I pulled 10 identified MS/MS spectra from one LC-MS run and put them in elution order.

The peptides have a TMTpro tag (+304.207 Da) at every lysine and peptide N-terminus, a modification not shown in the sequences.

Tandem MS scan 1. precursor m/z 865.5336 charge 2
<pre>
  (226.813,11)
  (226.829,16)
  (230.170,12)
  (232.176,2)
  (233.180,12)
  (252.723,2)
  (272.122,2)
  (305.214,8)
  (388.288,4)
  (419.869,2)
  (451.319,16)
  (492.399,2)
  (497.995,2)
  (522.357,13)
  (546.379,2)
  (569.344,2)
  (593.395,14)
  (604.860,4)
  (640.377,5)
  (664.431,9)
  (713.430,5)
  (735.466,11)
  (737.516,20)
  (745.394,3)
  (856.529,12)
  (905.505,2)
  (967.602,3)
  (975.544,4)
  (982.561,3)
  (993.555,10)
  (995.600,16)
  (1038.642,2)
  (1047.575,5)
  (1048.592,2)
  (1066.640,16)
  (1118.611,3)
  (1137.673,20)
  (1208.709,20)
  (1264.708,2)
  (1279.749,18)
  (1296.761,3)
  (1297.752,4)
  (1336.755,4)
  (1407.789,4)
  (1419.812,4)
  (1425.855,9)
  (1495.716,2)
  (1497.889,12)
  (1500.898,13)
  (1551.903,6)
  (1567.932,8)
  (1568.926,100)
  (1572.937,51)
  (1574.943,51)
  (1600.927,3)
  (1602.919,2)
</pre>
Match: KEEAAAAK [confident]
PTMs: only the fixed ones; Elemental formula: C58[13C]21H135N13[15N]6O22; Matched intensity: 38%; Backbone bonds with an ion: 6 of 7
Peaks accounted for: internal-EAA (272.122), whole tag (305.214), y1 (451.319), y2 (522.357), b5++ (569.344), y3 (593.395), b6++ (604.860), b7++ (640.377), y4 (664.431), y5 (735.466), b1 (737.516), p-H2O++ (856.529), a3 (967.602), y7-H2O (975.544), y7 (993.555), b3 (995.600), a4 (1038.642), b4 (1066.640), b5 (1137.673), b6 (1208.709), b7 (1279.749)

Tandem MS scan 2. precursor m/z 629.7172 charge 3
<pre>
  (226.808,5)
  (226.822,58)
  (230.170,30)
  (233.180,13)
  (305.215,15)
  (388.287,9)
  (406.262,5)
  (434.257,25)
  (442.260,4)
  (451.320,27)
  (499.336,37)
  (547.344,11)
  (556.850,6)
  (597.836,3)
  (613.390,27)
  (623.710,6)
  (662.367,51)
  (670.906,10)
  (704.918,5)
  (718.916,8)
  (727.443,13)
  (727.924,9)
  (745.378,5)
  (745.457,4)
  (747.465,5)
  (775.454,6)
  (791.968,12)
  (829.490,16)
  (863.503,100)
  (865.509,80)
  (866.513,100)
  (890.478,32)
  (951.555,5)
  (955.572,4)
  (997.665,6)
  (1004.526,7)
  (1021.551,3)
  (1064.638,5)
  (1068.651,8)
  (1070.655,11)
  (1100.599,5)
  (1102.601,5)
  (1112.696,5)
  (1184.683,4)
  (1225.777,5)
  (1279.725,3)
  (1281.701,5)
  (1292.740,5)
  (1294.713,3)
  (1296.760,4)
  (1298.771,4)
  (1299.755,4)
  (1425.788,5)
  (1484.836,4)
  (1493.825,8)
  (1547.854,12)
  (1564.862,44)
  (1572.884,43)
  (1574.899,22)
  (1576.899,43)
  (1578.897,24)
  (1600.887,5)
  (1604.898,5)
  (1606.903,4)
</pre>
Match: ELDLDNKK [confident]
PTMs: only the fixed ones; Elemental formula: C65[13C]21H146N14[15N]6O25; Matched intensity: 29%; Backbone bonds with an ion: 7 of 7
Peaks accounted for: whole tag (305.215), a1 (406.262), b1 (434.257), y1 (451.320), y3++ (499.336), b2 (547.344), y4++ (556.850), y5++ (613.390), p-H2O+++ (623.710), b3 (662.367), y6++ (670.906), b7++ (718.916), y7++ (727.443), b4 (775.454), b5 (890.478), y3 (997.665), b6 (1004.526), y4 (1112.696), y5 (1225.777)

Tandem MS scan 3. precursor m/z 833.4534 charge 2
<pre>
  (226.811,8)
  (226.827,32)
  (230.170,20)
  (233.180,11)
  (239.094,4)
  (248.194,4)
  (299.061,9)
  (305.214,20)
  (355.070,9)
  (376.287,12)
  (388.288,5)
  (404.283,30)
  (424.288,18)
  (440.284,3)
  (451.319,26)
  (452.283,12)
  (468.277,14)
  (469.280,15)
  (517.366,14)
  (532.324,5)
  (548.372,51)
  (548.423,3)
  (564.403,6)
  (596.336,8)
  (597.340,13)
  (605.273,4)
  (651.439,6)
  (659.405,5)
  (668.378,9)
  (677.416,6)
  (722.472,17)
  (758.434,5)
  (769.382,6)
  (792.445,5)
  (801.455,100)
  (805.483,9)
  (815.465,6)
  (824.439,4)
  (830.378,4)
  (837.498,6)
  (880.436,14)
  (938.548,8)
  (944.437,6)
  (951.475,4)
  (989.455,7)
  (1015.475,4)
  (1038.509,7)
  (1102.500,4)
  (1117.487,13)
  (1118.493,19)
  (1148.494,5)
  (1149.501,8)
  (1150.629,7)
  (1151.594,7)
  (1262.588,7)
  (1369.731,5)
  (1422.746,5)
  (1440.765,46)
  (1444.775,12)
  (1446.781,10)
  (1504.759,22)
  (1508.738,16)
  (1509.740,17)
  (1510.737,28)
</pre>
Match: FM(ox)ETDASLK [fairly confident]
PTMs: oxidation on M2; Elemental formula: C61[13C]14H122N12[15N]4O23S; Matched intensity: 33%; Backbone bonds with an ion: 7 of 8
Peaks accounted for: whole tag (305.214), a1 (424.288), y1 (451.319), b1 (452.283), y2 (564.403), y3 (651.439), y4 (722.472), p-CH4SO++ (801.455), p-H2O++ (824.439), y5 (837.498), b5-CH4SO (880.436), y6 (938.548), b5 (944.437), b6-CH4SO (951.475), b6 (1015.475), b7-CH4SO (1038.509), b7 (1102.500), y8-CH4SO (1150.629), b8-CH4SO (1151.594)

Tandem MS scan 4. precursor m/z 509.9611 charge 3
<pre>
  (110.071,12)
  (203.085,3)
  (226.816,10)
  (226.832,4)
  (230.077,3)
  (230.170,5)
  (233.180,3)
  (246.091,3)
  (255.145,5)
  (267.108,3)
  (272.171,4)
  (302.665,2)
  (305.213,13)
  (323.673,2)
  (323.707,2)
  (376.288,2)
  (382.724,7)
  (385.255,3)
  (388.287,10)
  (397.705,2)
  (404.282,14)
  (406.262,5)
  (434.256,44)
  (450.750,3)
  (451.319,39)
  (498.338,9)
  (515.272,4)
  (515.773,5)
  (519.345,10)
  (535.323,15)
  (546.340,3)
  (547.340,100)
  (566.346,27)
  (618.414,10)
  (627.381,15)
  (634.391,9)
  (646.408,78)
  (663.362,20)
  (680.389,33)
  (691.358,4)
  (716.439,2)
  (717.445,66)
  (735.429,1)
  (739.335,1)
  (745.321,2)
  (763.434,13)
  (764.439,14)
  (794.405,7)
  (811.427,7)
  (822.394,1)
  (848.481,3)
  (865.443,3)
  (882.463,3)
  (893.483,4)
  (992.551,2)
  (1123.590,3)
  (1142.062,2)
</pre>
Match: ELVAMNDK [confident]
PTMs: only the fixed ones; Elemental formula: C54[13C]14H116N12[15N]4O20S; Matched intensity: 72%; Backbone bonds with an ion: 7 of 7
Peaks accounted for: internal-AM (203.085), internal-ND (230.077), internal-MN (246.091), whole tag (305.213), y4-NH3++ (397.705), a1 (406.262), b1 (434.256), y1 (451.319), a2 (519.345), b2 (547.340), y2 (566.346), a3 (618.414), b3 (646.408), y3-NH3 (663.362), y3 (680.389), b4 (717.445), p++ (764.439), y4-NH3 (794.405), y4 (811.427), b5 (848.481), y5-NH3 (865.443), y5 (882.463)

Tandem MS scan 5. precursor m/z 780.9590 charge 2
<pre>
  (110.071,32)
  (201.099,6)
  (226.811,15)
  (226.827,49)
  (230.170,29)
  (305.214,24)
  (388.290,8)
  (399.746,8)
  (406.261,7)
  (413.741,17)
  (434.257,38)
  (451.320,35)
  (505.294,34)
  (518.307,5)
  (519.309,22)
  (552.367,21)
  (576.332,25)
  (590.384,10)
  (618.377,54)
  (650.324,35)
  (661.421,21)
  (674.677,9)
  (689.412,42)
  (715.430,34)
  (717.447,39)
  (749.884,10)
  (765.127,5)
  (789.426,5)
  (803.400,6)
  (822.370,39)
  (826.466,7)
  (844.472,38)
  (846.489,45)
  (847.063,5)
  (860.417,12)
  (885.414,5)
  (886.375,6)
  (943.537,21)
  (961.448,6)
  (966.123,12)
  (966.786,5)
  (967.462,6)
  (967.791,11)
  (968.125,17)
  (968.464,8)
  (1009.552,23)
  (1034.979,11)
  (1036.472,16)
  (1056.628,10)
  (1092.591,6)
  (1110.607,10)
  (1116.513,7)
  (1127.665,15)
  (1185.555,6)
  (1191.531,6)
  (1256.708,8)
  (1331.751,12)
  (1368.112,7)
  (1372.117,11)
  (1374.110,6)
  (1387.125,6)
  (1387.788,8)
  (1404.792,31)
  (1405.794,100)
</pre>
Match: EALVEYTK [confident]
PTMs: only the fixed ones; Elemental formula: C59[13C]14H119N11[15N]4O21; Matched intensity: 40%; Backbone bonds with an ion: 7 of 7
Peaks accounted for: whole tag (305.214), a1 (406.261), b1 (434.257), y1 (451.320), b2 (505.294), y2 (552.367), a3 (590.384), b3 (618.377), y3 (715.430), b4 (717.447), y4-H2O (826.466), y4 (844.472), b5 (846.489), y5 (943.537), b6 (1009.552), y6 (1056.628), b7-H2O (1092.591), b7 (1110.607), y7 (1127.665)

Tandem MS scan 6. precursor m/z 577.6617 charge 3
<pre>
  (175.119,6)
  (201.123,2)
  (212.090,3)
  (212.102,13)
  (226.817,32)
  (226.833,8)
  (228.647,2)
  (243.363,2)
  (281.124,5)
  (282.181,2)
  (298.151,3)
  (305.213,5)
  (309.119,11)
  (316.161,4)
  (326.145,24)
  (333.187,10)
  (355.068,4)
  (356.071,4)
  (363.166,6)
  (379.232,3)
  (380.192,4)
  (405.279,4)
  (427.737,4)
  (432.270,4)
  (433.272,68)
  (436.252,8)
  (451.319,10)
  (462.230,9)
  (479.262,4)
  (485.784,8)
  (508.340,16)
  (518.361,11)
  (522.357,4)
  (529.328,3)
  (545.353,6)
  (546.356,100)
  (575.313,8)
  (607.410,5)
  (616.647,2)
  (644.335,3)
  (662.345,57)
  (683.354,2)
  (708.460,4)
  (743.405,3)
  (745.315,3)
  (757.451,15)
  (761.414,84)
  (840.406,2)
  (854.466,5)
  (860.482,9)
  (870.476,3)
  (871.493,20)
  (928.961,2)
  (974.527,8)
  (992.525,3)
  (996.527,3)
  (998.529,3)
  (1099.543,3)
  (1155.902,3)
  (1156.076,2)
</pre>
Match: QIPNNVVSLESAR [confident]
PTMs: only the fixed ones; Elemental formula: C68[13C]7H128N20[15N]2O24; Matched intensity: 71%; Backbone bonds with an ion: 10 of 12
Peaks accounted for: y1 (175.119), internal-SL (201.123), internal-PN (212.102), whole tag (305.213), y3-NH3 (316.161), internal-PNN (326.145), y3 (333.187), a1 (405.279), b1 (433.272), y4 (462.230), a2 (518.361), b2-NH3 (529.328), b2 (546.356), y5 (575.313), y6-H2O (644.335), y6 (662.345), y7-H2O (743.405), b4 (757.451), y7 (761.414), b5-NH3 (854.466), y8 (860.482), b5 (871.493), y9 (974.527)

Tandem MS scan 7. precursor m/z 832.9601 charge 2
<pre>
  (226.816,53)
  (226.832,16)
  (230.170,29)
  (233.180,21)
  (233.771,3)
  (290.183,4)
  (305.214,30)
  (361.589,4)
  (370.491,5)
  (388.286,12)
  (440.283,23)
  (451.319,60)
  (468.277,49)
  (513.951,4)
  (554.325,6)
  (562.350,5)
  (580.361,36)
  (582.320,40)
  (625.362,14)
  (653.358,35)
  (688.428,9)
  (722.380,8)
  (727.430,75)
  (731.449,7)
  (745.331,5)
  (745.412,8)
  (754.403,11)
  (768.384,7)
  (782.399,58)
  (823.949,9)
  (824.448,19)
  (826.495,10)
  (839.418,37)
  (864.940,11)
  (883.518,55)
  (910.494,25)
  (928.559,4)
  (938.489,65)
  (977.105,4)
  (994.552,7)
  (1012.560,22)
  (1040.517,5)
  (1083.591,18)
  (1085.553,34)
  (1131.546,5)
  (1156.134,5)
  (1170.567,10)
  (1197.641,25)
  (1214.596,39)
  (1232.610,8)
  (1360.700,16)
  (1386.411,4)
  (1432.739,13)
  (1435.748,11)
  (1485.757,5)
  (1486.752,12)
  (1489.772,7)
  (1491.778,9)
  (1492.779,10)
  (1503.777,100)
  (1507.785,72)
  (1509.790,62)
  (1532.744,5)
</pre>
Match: YNAEGVFEK [confident]
PTMs: only the fixed ones; Elemental formula: C64[13C]14H119N13[15N]4O22; Matched intensity: 58%; Backbone bonds with an ion: 8 of 8
Peaks accounted for: whole tag (305.214), a1 (440.283), y1 (451.319), b1 (468.277), a2 (554.325), y2-H2O (562.350), y2 (580.361), b2 (582.320), a3 (625.362), b3 (653.358), y3 (727.430), a4 (754.403), b4 (782.399), p-H2O++ (823.949), p-NH3++ (824.448), y4 (826.495), b5 (839.418), y5 (883.518), a6 (910.494), b6 (938.489), y6-H2O (994.552), y6 (1012.560), y7 (1083.591), b7 (1085.553), y8 (1197.641), b8 (1214.596)

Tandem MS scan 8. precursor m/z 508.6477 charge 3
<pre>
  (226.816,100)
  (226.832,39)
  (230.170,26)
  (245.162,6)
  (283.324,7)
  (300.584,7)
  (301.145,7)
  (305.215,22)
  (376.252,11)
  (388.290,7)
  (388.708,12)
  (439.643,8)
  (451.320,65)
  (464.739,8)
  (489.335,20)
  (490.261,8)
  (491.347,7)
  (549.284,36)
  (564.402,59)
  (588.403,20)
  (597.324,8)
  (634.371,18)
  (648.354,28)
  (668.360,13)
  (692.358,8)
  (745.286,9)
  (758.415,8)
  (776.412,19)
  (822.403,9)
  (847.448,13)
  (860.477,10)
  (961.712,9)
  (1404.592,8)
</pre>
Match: EDVQAILK [confident]
PTMs: only the fixed ones; Elemental formula: C56[13C]14H120N12[15N]4O20; Matched intensity: 38%; Backbone bonds with an ion: 6 of 7
Peaks accounted for: whole tag (305.215), y1 (451.320), b2 (549.284), y2 (564.402), b3 (648.354), b4 (776.412), b5 (847.448)

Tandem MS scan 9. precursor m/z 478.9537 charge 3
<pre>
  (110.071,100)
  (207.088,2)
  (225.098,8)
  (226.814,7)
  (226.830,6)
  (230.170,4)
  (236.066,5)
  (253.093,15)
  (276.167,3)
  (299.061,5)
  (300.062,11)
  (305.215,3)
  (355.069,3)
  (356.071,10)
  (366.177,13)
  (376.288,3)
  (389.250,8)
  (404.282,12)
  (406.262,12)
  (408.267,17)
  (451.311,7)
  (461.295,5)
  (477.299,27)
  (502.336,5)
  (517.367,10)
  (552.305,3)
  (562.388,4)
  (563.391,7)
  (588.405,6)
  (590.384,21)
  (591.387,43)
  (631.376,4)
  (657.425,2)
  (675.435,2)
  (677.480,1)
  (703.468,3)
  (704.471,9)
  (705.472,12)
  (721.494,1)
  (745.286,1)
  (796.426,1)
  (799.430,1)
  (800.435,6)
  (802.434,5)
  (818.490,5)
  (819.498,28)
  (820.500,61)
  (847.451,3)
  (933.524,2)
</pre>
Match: VLASEEILTR [fairly confident]
PTMs: only the fixed ones; Elemental formula: C57[13C]7H112N14[15N]2O20; Matched intensity: 12%; Backbone bonds with an ion: 8 of 9
Peaks accounted for: y2 (276.167), whole tag (305.215), a1 (376.288), y3 (389.250), b1 (404.282), y4 (502.336), b2 (517.367), b3 (588.405), y5 (631.376), b4-H2O (657.425), b4 (675.435), y7 (847.451), b6 (933.524)

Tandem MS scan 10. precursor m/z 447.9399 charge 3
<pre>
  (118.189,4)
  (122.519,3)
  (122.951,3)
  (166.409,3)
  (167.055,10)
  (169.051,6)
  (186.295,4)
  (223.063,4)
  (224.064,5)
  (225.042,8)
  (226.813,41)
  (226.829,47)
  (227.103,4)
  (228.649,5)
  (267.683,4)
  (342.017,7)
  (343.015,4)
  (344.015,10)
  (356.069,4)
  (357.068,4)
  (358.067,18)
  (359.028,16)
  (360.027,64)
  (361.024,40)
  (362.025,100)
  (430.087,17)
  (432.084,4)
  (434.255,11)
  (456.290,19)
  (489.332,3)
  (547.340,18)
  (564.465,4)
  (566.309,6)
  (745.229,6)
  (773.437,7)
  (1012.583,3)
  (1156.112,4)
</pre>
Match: ELPELPIAR [fairly confident]
PTMs: only the fixed ones; Elemental formula: C55[13C]7H105N13[15N]2O17; Matched intensity: 11%; Backbone bonds with an ion: 4 of 8
Peaks accounted for: y4++ (228.649), b1 (434.255), y4 (456.290), b2 (547.340), b4 (773.437)

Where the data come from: This one is from Bdellovibrio bacteriovorus HD100. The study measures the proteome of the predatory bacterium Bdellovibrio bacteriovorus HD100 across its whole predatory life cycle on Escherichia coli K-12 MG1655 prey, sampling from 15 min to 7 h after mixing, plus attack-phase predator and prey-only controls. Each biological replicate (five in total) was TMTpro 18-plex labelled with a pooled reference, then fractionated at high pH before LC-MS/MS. Experimental condition: strain: HD100 and K-12 MG1655; material: cell pellet; genotype: wild type; medium: Ca/HEPES buffer. For digestion, trypsin was used. The spectra were recorded on Orbitrap Fusion Lumos.